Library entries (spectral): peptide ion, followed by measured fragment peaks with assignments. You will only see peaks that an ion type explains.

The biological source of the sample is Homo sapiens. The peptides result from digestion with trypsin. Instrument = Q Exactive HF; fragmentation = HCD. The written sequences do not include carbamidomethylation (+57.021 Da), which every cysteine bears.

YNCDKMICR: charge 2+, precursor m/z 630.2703
136.076/100 (imm(Y))
175.120/43 (y1)
278.114/42 (b2)
448.234/38 (y3)
491.718/40 (y7^2)
548.741/48 (y8^2)
579.277/52 (y4)
707.375/41 (y5)
982.432/43 (y7)
Probability correct: 0.99

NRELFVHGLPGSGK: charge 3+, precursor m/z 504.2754
110.072/94 (imm(H))
120.081/27 (imm(F))
129.102/100 (y1-18)
147.113/20 (y1)
376.707/40 (y8^2)
445.242/56 (y5)
448.740/29 (b7^2)
477.253/43 (b8^2)
513.281/12 (b4)
533.793/13 (b9^2)
615.347/31 (y7)
660.350/29 (b5)
731.417/26 (a6)
759.419/56 (b6)
Probability correct: 0.99

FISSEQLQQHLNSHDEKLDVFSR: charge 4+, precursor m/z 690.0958
233.165/100 (a2)
258.109/6 (internal EQ)
261.161/15 (b2)
286.103/8 (internal SSE-18)
304.115/4 (internal SSE)
409.220/5 (y3)
432.172/8 (internal SSEQ)
508.286/12 (y4)
554.784/4 (y9^2)
623.314/14 (y5)
666.824/4 (y11^2)
723.850/7 (y12^2)
732.035/4 (y18^3)
736.400/14 (y6)
775.052/6 (y19^3)
780.393/10 (y13^2)
804.060/9 (y20^3)
833.077/52 (y21^3)
848.920/17 (y14^2)
903.955/6 (y15-18^2)
904.447/8 (y15-17^2)
912.959/6 (y15^2)
913.456/7 (y15^2 iso1)
967.963/5 (y16-18^2)
968.465/14 (y16-17^2)
976.977/12 (y16^2)
993.537/10 (y8)
1033.523/13 (y17^2)
1108.553/6 (y9)
Probability correct: 0.99

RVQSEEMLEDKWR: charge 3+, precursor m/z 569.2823
175.119/44 (y1)
600.305/34 (b5)
604.319/41 (y4)
729.347/100 (b6)
733.365/50 (y5)
860.392/44 (b7)
Probability correct: 0.99

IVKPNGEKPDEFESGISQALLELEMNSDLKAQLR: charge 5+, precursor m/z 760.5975
287.134/7 (internal SQA)
356.217/8 (internal LLE)
372.179/7 (internal ELE)
416.263/10 (y3)
487.299/28 (y4)
522.796/8 (y9^2)
523.293/8 (y9^2 iso1)
588.313/24 (y10^2)
609.971/6 (b17^3)
615.396/13 (y5)
643.826/8 (y11-18^2)
652.836/47 (y11^2)
676.350/17 (b19^3)
709.377/64 (y12^2)
728.477/15 (y6)
742.376/13 (b13^2)
764.891/22 (y13-18^2)
773.898/95 (y13^2)
805.392/8 (b15-18^2)
805.892/12 (b15-17^2)
814.401/61 (b15^2)
821.430/7 (y14-18^2)
830.442/100 (y14^2)
843.507/11 (y7)
862.441/7 (b16-17^2)
870.948/32 (b16^2)
886.987/36 (y15^2)
905.455/22 (b17-18^2)
914.467/15 (b17^2)
922.502/31 (y16^2)
930.538/17 (y8)
969.985/8 (b18-17^2)
970.493/11 (b18-17^2 iso1)
978.018/7 (y17-17^2)
978.493/19 (b18^2)
1005.506/8 (b19-17^2)
1014.002/34 (b19^2)
1030.056/11 (y18^2)
1044.583/28 (y9)
1070.549/15 (b20^2)
1175.610/23 (y10)
1304.651/16 (y11)
1546.810/6 (y13)
Probability correct: 0.99